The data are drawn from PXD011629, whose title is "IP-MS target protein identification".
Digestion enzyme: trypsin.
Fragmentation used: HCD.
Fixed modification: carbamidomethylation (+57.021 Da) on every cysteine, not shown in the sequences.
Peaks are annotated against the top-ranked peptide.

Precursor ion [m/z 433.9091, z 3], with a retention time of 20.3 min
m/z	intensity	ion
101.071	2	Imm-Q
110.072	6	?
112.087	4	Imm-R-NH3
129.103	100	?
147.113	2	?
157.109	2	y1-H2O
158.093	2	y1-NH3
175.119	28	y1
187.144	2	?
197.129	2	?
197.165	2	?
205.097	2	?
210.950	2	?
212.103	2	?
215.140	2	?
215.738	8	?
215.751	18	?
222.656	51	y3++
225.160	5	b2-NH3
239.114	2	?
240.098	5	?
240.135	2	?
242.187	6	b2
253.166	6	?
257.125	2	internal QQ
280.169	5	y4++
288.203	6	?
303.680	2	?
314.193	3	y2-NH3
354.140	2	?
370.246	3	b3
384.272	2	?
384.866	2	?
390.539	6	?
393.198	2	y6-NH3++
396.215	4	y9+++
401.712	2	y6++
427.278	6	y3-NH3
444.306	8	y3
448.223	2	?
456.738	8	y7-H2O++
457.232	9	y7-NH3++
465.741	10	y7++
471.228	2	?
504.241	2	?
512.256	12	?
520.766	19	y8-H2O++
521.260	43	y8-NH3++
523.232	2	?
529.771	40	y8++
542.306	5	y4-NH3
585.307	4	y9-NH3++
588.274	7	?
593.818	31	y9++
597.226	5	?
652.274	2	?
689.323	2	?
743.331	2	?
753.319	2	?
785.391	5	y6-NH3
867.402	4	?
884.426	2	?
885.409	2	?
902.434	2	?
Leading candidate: LKQQNEDLRR, probability 99%
PTMs: none; Mass error: -0.0 ppm; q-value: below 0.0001